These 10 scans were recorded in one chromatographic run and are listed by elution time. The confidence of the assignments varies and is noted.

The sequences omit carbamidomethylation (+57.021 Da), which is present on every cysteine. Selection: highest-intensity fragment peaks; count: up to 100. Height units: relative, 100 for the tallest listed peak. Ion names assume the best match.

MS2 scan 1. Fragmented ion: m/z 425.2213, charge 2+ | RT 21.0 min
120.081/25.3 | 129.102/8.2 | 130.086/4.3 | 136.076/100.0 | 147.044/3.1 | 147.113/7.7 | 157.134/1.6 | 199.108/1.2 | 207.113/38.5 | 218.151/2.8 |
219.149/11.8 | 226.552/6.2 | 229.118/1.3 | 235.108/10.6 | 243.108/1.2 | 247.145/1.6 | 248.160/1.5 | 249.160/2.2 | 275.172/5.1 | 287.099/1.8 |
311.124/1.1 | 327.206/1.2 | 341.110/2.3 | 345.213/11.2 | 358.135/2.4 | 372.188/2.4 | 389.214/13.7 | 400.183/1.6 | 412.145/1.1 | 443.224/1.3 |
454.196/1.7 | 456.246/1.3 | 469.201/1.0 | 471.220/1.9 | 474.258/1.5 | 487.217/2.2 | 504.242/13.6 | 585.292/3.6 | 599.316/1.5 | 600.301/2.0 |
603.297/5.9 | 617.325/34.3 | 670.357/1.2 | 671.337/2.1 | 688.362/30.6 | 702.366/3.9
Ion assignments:
ion	m/z
y1	147.11
y2	248.16
y3	345.21
y4	474.26
y5	603.30
y6	702.37
b2	247.15
y1-H2O	129.10
y1-NH3	130.09
y3-H2O	327.21
y4-H2O	456.25
y4-NH3²⁺	229.12
y5-H2O	585.29
b4-H2O	487.22
a2	219.15
F immonium	120.08
Candidates, best first:
* FVEEPTK [firm, 99%]
Mods: none
Intensity explained: 24%
Protein's organism: Fervidobacterium pennivorans
Neutral mass: 848.428 Da

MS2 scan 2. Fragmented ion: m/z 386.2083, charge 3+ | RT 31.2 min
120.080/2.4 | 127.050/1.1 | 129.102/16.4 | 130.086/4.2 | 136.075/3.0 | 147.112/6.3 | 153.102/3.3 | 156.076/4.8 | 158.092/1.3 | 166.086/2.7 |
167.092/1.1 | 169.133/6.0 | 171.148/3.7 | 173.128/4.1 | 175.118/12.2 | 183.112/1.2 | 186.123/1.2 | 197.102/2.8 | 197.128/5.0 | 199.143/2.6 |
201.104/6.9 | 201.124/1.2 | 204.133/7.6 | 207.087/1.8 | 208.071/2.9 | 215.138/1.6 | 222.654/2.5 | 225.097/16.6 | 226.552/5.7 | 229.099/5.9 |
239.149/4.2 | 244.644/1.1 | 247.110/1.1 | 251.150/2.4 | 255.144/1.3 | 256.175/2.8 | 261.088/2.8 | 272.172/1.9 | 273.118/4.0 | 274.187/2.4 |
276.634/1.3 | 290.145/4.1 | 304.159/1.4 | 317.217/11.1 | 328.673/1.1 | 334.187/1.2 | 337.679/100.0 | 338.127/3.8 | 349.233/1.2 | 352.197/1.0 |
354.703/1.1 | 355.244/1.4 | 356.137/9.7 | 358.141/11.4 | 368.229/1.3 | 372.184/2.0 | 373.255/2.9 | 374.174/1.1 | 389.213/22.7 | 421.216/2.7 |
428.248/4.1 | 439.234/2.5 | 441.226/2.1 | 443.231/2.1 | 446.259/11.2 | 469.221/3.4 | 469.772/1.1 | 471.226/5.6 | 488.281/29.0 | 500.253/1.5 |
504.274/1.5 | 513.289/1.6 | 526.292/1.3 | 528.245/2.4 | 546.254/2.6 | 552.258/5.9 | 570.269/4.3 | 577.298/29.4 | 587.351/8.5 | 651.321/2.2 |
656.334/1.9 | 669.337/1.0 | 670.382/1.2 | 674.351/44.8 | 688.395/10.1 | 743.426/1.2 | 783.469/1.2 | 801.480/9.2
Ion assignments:
ion	m/z
y2	290.15
y3	389.21
y4	488.28
y4²⁺	244.64
y5	587.35
y6	688.40
y7	801.48
y8²⁺	469.77
y9²⁺	513.29
b3	356.14
b4	469.22
b5	570.27
b6	669.34
y2-NH3	273.12
y3-NH3	372.18
y6-H2O	670.38
y7-H2O	783.47
b3-H2O	338.13
b5-H2O	552.26
b5-H2O²⁺	276.63
b6-H2O	651.32
a4	441.23
int. HIT-H2O	334.19
int. HIT	352.20
int. VVR	355.24
Candidates, best first:
* MSHITVVVRD [firm, 99%]
Mods: none
Intensity explained: 25%
Protein's organism: Fervidobacterium pennivorans
Neutral mass: 1155.603 Da

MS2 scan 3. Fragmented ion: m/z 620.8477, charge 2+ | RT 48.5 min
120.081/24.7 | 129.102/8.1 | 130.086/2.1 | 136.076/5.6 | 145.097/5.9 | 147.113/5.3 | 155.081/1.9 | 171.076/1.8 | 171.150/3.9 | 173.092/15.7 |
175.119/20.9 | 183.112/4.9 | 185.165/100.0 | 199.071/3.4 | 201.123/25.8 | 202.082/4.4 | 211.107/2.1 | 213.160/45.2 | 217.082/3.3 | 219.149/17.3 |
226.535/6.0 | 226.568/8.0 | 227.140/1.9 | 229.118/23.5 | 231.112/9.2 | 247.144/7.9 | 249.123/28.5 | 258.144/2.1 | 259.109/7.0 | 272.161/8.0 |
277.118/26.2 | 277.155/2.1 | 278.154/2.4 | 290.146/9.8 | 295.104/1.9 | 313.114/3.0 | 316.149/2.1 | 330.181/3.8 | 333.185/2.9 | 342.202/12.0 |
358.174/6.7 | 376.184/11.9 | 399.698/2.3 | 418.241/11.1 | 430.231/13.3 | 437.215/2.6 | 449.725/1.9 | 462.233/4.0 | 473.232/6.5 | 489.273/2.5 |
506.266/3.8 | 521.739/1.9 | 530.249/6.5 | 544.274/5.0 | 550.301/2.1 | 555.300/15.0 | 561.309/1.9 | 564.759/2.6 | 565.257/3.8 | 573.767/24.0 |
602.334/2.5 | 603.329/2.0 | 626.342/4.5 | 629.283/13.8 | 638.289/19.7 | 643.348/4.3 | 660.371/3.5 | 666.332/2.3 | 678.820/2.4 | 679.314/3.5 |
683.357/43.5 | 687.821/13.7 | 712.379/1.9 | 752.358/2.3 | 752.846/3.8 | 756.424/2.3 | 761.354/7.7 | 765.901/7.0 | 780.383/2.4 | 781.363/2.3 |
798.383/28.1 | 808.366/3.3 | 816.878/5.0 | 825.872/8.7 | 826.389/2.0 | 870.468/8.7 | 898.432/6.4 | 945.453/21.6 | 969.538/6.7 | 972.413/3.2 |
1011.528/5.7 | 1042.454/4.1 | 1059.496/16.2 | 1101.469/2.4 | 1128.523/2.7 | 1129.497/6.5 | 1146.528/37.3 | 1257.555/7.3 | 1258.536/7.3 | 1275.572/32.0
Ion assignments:
ion	m/z
y1	147.11
y4	430.23
y5	544.27
y6	643.35
y7	756.42
y8	870.47
y9	969.54
b2	173.09
b3	272.16
y1-H2O	129.10
y1-NH3	130.09
y2-H2O	258.14
y3-NH3	316.15
b2-H2O	155.08
a2	145.10
Candidates, best first:
* TAVVNLVNPGEK [good, 90%]
Mods: none
Intensity explained: 10%
Protein's organism: Fervidobacterium pennivorans
Neutral mass: 1239.681 Da

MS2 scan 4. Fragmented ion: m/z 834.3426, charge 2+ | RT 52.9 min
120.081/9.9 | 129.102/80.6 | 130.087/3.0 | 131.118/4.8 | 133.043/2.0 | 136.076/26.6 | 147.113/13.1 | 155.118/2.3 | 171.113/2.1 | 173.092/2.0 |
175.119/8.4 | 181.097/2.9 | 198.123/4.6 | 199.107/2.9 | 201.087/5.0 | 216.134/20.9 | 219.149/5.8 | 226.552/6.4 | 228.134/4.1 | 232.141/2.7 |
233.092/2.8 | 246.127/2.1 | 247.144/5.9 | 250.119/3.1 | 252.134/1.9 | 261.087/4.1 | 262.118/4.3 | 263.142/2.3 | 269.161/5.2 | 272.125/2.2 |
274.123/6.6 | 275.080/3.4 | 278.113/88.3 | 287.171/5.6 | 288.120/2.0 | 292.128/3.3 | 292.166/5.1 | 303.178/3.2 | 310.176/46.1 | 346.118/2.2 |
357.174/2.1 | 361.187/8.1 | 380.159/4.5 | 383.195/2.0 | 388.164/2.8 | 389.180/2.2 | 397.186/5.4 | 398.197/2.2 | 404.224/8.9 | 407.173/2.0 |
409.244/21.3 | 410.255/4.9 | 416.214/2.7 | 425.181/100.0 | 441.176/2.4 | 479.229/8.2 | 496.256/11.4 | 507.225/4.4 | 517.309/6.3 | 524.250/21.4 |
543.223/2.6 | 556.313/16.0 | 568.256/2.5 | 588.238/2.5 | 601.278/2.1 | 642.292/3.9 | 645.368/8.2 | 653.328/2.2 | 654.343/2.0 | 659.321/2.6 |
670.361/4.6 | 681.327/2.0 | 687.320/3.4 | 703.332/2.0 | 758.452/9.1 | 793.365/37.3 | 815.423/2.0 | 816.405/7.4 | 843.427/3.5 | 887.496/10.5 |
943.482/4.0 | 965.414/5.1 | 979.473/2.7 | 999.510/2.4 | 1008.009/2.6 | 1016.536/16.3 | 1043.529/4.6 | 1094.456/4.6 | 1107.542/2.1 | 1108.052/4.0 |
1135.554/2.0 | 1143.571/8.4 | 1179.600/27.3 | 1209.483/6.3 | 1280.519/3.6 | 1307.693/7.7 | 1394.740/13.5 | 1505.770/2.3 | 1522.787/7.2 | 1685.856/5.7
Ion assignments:
ion	m/z
y1	175.12
y4	568.26
y7	793.37
y7²⁺	397.19
y9	965.41
y10	1094.46
y11	1209.48
y12	1280.52
b2	274.12
b3	388.16
a2	246.13
F immonium	120.08
C(cam) immonium	133.04
Candidates, best first:
* ICNADEGDPGAFMDR [good, 90%]
Mods: only the fixed ones
Intensity explained: 11%
Protein's organism: Fervidobacterium pennivorans
Neutral mass: 1666.671 Da

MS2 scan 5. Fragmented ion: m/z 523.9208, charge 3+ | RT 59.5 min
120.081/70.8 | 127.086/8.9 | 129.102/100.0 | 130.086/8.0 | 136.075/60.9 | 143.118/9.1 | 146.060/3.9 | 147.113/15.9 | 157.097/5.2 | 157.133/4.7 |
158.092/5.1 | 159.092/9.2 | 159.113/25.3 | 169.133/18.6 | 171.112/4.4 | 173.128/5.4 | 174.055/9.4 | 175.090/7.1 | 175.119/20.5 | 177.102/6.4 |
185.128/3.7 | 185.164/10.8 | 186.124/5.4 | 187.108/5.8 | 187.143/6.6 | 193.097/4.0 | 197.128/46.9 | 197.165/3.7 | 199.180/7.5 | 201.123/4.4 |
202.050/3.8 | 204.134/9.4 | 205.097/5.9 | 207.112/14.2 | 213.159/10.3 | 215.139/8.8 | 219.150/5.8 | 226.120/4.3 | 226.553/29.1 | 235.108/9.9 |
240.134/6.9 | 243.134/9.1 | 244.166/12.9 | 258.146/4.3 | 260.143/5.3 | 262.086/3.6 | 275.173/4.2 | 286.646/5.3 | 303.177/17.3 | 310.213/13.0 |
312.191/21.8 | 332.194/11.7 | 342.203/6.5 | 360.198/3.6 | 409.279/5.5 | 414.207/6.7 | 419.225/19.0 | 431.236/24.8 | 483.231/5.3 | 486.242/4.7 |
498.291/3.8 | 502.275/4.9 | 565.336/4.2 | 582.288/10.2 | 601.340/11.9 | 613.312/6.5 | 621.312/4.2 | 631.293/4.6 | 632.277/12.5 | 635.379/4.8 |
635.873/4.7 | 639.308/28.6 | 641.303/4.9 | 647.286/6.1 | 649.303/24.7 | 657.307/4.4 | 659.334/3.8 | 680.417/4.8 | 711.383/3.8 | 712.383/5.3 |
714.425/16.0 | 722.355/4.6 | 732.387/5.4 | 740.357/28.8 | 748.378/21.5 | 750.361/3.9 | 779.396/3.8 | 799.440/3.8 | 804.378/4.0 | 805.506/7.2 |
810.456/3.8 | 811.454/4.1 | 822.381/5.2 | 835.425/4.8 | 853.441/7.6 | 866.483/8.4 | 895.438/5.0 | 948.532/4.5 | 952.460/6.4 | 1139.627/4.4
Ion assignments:
ion	m/z
y1	175.12
y3	303.18
y4	431.24
y5	649.30
y6	748.38
y7	895.44
y8	952.46
b2	258.15
b7	822.38
y1-NH3	158.09
y4-NH3	414.21
y5-NH3	632.28
b2-H2O	240.13
b6-H2O	657.31
b7-H2O	804.38
F immonium	120.08
W immonium	159.09
Candidates, best first:
* EKNM(ox)VGFVW(diox)QGAR [good, 90%]
Mods: oxidation on M4 and dioxidation on W9
Intensity explained: 23%
Protein's organism: Fervidobacterium pennivorans
Neutral mass: 1568.741 Da

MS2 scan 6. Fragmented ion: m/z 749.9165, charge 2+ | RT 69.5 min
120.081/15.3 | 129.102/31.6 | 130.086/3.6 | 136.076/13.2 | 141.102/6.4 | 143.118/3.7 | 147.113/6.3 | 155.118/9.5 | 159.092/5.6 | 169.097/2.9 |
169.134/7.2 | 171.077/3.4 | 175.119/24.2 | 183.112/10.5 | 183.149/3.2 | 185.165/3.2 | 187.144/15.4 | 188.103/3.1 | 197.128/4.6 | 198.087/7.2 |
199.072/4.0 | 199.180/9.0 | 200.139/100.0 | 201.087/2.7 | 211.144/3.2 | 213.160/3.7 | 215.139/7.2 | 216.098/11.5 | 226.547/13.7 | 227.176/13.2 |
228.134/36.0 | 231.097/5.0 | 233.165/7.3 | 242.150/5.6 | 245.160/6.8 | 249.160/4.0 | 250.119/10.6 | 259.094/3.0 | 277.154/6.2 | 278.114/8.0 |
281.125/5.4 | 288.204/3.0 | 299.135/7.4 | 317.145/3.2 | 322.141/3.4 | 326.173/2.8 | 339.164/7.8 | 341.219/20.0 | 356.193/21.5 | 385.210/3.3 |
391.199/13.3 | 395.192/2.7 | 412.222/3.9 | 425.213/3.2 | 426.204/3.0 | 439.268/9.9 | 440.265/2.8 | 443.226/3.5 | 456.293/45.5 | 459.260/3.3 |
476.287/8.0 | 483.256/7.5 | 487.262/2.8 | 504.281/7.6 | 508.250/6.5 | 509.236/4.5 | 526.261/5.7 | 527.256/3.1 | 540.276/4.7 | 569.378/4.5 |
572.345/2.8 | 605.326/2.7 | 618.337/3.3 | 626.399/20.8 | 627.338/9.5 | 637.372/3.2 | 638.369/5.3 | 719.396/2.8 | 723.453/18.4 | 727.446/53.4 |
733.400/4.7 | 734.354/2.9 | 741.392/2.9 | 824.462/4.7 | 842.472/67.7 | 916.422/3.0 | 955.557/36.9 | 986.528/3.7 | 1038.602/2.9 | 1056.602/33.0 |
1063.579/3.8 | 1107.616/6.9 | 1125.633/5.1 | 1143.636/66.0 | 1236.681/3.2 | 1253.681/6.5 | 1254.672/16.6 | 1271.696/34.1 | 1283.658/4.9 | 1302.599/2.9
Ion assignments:
ion	m/z
y1	175.12
y2	288.20
y4	456.29
y5	569.38
y6	626.40
y7	727.45
y8	842.47
y9	955.56
y10	1056.60
y11	1143.64
y12	1271.70
b2	228.13
b3	356.19
b4	443.23
y4-NH3	439.27
y8-H2O	824.46
y10-H2O	1038.60
y11-H2O	1125.63
y12-H2O	1253.68
y12-NH3	1254.67
b3-NH3	339.16
b4-H2O	425.21
b5-H2O	526.26
a2	200.14
int. PA-CO	141.10
int. PA	169.10
int. LP-CO	183.15
int. TI-CO	187.14
int. QS-CO	188.10
int. TI-H2O	197.13
int. QS-H2O	198.09
int. LP	211.14
int. TI	215.14
int. QS	216.10
int. IQ	242.15
int. QST-H2O	299.14
int. QST	317.15
Candidates, best first:
* NIQSTIDTGLPAIR [tentative, 50%]
* NIQSTIDTGLPALR [tentative, 50%]
Neutral mass: 1497.818 Da

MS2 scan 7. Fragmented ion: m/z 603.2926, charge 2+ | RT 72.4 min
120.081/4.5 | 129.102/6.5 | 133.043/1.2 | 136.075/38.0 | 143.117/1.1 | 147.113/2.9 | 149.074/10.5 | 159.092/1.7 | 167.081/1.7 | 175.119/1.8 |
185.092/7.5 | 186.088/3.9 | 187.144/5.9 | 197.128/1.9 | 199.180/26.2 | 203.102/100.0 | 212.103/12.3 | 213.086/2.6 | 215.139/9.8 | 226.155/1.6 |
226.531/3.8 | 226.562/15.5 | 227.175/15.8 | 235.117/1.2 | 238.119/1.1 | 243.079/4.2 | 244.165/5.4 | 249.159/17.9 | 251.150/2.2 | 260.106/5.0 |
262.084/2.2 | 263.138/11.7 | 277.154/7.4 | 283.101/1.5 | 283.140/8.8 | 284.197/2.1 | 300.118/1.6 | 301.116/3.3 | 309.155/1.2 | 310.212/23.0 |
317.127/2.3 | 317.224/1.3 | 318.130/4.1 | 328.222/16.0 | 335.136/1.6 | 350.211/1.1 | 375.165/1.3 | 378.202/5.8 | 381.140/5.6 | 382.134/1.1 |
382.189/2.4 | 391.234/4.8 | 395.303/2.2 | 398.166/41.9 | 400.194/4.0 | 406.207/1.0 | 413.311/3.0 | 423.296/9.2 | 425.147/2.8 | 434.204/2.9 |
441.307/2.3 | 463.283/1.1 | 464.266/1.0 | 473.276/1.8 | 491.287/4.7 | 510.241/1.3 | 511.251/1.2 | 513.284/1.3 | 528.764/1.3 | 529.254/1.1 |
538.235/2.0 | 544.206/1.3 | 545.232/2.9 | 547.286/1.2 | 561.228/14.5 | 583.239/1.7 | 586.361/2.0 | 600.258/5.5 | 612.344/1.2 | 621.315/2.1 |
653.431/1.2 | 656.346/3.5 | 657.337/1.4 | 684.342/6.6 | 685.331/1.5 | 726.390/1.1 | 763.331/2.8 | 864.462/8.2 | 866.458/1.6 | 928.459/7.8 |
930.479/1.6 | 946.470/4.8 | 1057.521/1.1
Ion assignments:
ion	m/z
y2	263.14
y3	400.19
y4	513.28
y5	612.34
y6	726.39
y8	946.47
b2	260.11
b3	317.13
y3-H2O	382.19
y9-NH3	1057.52
y9-NH3²⁺	529.25
b2-NH3	243.08
F immonium	120.08
Y immonium	136.08
Candidates, best first:
* MQGYNVLHPF [good, 90%]
Mods: none
Intensity explained: 14%
Protein's organism: Fervidobacterium pennivorans
Neutral mass: 1204.571 Da

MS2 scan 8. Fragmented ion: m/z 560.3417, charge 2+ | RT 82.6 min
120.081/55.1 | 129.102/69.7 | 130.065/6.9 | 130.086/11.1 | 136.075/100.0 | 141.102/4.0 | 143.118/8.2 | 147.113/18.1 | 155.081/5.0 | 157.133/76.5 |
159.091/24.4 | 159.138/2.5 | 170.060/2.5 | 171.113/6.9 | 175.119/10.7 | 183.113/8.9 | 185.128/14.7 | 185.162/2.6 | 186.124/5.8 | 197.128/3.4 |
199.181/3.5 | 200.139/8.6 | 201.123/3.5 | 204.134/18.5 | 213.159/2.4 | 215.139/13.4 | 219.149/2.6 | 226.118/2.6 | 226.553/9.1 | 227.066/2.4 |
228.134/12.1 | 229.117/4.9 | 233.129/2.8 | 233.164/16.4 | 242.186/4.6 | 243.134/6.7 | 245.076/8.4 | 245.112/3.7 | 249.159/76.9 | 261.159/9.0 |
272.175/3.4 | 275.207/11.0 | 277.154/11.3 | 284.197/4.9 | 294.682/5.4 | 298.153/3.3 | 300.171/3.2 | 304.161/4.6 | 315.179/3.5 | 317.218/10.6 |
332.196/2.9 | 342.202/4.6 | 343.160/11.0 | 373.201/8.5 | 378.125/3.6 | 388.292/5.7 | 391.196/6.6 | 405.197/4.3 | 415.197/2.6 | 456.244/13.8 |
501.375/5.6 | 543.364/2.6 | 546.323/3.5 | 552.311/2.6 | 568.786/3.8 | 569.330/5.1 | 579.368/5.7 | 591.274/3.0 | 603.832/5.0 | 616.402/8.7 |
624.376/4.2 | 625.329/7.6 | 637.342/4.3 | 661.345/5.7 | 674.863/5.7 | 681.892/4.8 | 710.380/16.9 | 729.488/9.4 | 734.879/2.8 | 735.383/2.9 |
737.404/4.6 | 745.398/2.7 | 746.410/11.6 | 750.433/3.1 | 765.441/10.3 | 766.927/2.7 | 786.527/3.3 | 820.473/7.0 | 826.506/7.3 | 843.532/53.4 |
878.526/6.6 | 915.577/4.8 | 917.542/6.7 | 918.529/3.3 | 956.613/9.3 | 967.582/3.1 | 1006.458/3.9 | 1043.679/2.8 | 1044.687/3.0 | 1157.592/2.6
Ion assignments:
ion	m/z
y1	147.11
y2	275.21
y3	388.29
y4	501.38
y5	616.40
y6	729.49
y7	843.53
y8	956.61
b2	277.15
b3	391.20
y1-H2O	129.10
y1-NH3	130.09
y7-NH3	826.51
a2	249.16
int. LDL	342.20
int. NLD	343.16
int. INLD	456.24
Y immonium	136.08
Candidates, best first:
* YINLDLLKK [firm, 99%]
Mods: none
Intensity explained: 42%
Protein's organism: Fervidobacterium pennivorans
Neutral mass: 1118.669 Da

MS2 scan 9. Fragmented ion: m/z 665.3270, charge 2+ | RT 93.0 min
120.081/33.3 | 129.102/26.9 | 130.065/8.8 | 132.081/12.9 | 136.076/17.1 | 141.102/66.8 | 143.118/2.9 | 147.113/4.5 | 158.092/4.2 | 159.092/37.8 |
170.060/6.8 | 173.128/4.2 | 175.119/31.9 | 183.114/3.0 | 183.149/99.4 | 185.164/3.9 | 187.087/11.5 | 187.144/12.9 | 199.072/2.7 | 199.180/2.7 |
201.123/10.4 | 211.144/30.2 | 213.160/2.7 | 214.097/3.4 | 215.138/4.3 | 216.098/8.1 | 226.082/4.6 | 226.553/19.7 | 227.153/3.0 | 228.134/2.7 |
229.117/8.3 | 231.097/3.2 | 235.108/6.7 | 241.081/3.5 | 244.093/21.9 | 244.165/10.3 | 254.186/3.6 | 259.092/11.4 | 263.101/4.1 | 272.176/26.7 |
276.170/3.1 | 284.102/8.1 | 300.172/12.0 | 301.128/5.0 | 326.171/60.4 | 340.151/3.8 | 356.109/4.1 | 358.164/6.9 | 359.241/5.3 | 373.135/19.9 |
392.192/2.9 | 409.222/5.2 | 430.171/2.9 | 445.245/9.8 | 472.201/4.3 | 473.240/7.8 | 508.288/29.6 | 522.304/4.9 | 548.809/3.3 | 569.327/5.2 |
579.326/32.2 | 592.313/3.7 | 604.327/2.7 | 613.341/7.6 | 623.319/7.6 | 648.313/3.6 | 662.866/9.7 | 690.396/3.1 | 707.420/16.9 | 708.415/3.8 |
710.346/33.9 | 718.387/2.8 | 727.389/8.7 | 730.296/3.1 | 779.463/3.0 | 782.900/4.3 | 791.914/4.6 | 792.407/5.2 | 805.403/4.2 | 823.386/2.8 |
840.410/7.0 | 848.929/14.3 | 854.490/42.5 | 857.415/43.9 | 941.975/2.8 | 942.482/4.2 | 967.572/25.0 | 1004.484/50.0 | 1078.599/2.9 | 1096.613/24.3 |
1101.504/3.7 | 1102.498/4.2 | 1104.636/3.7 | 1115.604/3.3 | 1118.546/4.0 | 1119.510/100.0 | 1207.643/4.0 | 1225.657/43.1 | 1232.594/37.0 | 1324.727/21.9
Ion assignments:
ion	m/z
y1	175.12
y3	409.22
y4	508.29
y5	623.32
y6	710.35
y7	857.42
y8	1004.48
y9	1119.51
y10	1232.59
b2	211.14
b3	326.17
b4	473.24
y1-NH3	158.09
y3-NH3	392.19
y9-H2O	1101.50
a2	183.15
a4	445.25
int. LD-CO	201.12
int. LD	229.12
int. FS	235.11
int. DF	263.10
F immonium	120.08
Y immonium	136.08
y9-H2O isotope	1102.50
Candidates, best first:
* PLDFFSDVYAR [firm, 99%]
Mods: none
Intensity explained: 46%
Protein's organism: Fervidobacterium pennivorans
Neutral mass: 1328.639 Da

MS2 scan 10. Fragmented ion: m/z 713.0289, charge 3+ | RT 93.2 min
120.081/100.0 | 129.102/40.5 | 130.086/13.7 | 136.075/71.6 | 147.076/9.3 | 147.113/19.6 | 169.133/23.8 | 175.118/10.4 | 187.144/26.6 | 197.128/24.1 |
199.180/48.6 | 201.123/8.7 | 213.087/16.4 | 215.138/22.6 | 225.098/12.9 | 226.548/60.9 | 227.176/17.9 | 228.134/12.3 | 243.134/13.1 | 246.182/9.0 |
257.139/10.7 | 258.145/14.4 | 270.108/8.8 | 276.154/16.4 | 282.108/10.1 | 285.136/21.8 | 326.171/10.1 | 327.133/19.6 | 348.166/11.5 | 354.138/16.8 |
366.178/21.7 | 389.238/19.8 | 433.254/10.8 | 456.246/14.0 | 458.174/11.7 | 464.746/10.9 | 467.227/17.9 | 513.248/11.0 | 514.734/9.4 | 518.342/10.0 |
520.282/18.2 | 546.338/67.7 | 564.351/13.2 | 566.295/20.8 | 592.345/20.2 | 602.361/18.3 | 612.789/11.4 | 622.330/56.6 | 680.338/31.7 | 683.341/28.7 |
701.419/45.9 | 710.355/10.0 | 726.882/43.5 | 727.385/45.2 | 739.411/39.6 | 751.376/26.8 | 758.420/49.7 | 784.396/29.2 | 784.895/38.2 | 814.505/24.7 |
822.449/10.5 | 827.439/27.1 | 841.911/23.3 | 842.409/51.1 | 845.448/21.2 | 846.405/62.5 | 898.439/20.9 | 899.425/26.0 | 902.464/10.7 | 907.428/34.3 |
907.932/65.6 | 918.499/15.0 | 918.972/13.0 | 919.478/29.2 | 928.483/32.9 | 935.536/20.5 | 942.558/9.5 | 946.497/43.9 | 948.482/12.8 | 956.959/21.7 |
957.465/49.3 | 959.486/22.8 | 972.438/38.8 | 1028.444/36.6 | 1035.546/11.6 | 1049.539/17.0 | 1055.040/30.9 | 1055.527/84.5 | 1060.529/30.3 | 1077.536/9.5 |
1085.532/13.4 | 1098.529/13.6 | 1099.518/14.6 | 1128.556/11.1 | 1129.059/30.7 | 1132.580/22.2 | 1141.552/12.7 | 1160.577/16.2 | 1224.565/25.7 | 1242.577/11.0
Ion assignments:
ion	m/z
y1	147.11
y2	276.15
y3	389.24
y4	520.28
y5	683.34
y6	846.41
y7	959.49
y8	1060.53
b3	433.25
b4	546.34
b6	758.42
b7	845.45
b8	946.50
b9	1077.54
y1-H2O	129.10
y1-NH3	130.09
y2-H2O	258.15
b7-H2O	827.44
b8-H2O	928.48
b8-H2O²⁺	464.75
b10-H2O	1160.58
a4	518.34
a8	918.50
a9	1049.54
int. LPD	326.17
int. YYM	458.17
Y immonium	136.08
Candidates, best first:
* RYILPDSTMTIYYMLEK [firm, 99%]
Mods: none
Intensity explained: 28%
Protein's organism: Fervidobacterium pennivorans
Neutral mass: 2136.065 Da

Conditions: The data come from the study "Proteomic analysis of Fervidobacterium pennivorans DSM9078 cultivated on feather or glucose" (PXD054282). Sample organism: Fervidobacterium pennivorans DSM 9078. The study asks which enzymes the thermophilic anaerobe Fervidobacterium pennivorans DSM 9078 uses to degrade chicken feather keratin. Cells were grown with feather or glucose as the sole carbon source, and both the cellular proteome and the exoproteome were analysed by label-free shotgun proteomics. Cleaved with trypsin. Which instrument? Orbitrap Exploris 480.